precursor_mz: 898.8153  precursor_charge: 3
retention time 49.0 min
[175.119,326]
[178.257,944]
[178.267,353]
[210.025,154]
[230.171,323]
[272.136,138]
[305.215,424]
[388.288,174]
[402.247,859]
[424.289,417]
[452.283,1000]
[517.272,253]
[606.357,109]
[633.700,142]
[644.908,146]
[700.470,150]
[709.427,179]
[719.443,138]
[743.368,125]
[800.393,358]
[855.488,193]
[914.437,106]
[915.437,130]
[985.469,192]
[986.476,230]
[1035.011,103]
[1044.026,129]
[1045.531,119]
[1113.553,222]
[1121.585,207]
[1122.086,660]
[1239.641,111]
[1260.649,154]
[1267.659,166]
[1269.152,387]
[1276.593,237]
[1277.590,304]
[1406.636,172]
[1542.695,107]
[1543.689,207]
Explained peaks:
175.12: y1
402.25: y3
517.27: y4
743.37: y6
800.39: y7
914.44: y8
985.47: y9
1276.59: y11
1542.70: y13
1121.59: y17++
452.28: b1
606.36: b3
719.44: b4
644.91: b6++
709.43: b7++
272.14: y2-NH3
424.29: a1
700.47: internal PGIK(+304.21)
305.22: whole tag
915.44: y8 isotope
986.48: y9 isotope
1122.09: y17++ isotope
1277.59: y11 isotope
1543.69: y13 isotope
Peptide: (+304.21)-FPGIK(+304.21)HEYQANGPEDLNR via the M+1 peak
Match probability: 80%
Other contenders: (+304.21)-FPGIK(+304.21)HEYQ(+0.98)ANGPEDLNR, probability 5%
The extra dalton could be deamidation or an isotope peak.
Protein: Destrin (Dstn, Q9R0P5)
Residues: 128-145
Protein's organism: Mus musculus

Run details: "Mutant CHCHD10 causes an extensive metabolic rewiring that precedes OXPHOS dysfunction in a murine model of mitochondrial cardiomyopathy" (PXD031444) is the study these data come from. Sample from Mus musculus. The study asks how mutant CHCHD10 drives metabolic rewiring and the mitochondrial integrated stress response in the heart before bioenergetic failure. Heart tissue from CHCHD10 knock-in mutant mice and wild-type controls was profiled by proteomics. Sample conditions: material: heart. enzyme=trypsin. Acquisition details: instrument Orbitrap Fusion Lumos, fragmentation HCD.